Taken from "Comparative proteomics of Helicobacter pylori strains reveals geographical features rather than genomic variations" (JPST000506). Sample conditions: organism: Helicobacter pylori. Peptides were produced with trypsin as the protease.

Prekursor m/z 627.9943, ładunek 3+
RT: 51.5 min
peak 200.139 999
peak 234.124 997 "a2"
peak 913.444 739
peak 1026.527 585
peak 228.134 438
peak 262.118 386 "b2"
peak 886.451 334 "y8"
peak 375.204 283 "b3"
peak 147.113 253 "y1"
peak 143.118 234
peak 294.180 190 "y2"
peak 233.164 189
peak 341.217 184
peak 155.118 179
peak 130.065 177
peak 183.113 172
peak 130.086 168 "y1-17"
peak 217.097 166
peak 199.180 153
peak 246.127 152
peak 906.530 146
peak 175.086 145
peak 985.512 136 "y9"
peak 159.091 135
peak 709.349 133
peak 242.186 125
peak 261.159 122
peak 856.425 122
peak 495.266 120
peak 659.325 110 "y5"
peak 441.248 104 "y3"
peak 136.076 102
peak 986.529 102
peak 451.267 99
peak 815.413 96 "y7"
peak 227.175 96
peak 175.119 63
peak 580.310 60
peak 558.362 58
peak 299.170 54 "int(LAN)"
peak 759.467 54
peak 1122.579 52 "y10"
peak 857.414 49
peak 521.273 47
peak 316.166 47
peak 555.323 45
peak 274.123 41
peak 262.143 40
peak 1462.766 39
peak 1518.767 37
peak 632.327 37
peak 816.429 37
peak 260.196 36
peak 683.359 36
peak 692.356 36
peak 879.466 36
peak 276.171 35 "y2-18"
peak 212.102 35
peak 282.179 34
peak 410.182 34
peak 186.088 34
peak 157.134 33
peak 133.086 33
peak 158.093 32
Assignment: NFILANSHVAGVSMFFK (0.99)
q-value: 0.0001
Measured neutral mass: 1880.961 Da
Order not fixed by the main ion series: N1-F2, L4-S7, G11-V12, S13-M14
Probably co-isolated: NLLGFEEYLR (2+, m/z 627.33): 175.119 [y1], 228.134 [b2], 341.217 [b3], 451.267 [y3], 580.310 [y4], 709.349 [y5], 856.425 [y6], 913.444 [y7], 1026.527 [y8]